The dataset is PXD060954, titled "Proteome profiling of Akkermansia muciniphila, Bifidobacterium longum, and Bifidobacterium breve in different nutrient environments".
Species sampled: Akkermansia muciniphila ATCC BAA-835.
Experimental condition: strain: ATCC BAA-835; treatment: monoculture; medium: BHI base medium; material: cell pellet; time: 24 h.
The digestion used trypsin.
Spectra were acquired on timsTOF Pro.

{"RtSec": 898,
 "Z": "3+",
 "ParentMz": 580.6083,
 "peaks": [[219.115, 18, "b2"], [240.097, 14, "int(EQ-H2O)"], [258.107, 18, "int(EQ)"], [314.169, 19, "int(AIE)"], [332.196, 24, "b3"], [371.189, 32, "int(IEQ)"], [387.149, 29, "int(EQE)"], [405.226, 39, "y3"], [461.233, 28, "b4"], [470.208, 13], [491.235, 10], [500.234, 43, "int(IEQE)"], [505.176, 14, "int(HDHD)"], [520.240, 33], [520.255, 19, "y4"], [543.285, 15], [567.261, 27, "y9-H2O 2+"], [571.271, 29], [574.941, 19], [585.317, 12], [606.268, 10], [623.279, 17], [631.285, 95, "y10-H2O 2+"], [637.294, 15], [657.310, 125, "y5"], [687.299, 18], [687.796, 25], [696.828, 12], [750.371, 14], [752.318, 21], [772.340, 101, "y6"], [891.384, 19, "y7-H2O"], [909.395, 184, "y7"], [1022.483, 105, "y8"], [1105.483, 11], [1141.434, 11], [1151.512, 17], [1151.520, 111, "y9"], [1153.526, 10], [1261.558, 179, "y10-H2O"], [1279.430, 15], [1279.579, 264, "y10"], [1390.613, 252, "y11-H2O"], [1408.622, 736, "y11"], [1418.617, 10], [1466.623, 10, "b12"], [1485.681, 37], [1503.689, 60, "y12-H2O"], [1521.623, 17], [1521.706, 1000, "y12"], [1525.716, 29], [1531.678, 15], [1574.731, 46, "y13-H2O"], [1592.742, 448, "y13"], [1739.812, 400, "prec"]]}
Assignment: FAIEQEIHDHDMVR (0.99)
Modified residues: none | Theoretical neutral mass: 1738.8097 Da | Precursor error: -3.8 ppm | Explained intensity: 91% | Taxon: Akkermansia muciniphila | Order not fixed by the main ion series: V13-R14